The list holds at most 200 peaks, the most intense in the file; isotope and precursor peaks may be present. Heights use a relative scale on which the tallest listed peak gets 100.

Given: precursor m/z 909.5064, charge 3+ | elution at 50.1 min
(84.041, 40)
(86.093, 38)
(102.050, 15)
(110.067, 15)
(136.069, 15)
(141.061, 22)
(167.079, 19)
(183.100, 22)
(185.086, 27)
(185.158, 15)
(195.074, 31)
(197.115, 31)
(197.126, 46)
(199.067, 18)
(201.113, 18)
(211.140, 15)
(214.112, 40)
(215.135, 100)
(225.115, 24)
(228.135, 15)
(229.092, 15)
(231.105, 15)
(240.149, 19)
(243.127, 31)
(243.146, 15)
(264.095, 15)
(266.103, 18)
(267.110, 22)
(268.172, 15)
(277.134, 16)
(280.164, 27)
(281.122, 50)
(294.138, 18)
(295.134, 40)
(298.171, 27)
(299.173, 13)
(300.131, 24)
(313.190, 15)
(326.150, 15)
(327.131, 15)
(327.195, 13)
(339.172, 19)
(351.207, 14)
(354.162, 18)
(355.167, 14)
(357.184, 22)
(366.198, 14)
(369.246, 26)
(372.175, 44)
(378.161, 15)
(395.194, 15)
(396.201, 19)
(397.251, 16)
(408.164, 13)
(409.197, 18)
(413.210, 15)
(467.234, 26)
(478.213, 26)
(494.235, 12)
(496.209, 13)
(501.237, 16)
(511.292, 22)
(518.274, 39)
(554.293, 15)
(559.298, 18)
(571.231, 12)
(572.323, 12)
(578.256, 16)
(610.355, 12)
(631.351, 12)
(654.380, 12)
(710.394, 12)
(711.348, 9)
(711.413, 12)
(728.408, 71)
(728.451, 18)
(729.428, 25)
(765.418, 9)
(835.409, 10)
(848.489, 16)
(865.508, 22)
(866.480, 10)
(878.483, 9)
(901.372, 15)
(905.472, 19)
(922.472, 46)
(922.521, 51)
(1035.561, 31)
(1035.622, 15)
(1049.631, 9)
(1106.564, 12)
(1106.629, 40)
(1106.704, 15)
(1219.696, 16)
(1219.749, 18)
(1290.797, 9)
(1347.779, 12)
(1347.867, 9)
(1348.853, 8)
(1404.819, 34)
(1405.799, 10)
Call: ELEINPSIVNVNGGAIAIGHPIGASGAR (90%)
Mass error: +16.9 ppm; Protein match: Acetyl-CoA C-acetyltransferase (F7218_07425, A0A7K1P1U1); Precursor neutral mass: 2725.497 Da; Order taken from the database: E1-L2, I4-V9, N10-N12, G14-A15, G19-H20, G23-R28
Labelled peaks:
a2	215.135
b2-H2O	225.115
internal NGG	229.092
b2	243.127
internal PIG	268.172
internal GGAI	299.173
internal NGGA	300.131
internal VNV	313.190
internal EIN-H2O	339.172
b3-H2O	354.162
internal EIN	357.184
internal AIAI	369.246
b3	372.175
internal PSIV	397.251
b4-H2O	467.234
y6-NH3	501.237
internal PSIVN	511.292
y6	518.274
y13^2+	610.355
y7	631.351
y8-H2O	710.394
y8	728.408
y19^2+	866.480
b8-H2O	878.483
y10-NH3	905.472
y10	922.472
y11	1035.561
y12	1106.629
y13	1219.696
y15	1347.779
y16	1404.819
y16 M+1	1405.799

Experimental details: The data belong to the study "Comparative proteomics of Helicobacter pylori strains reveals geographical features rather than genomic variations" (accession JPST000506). Protease for the digest: trypsin.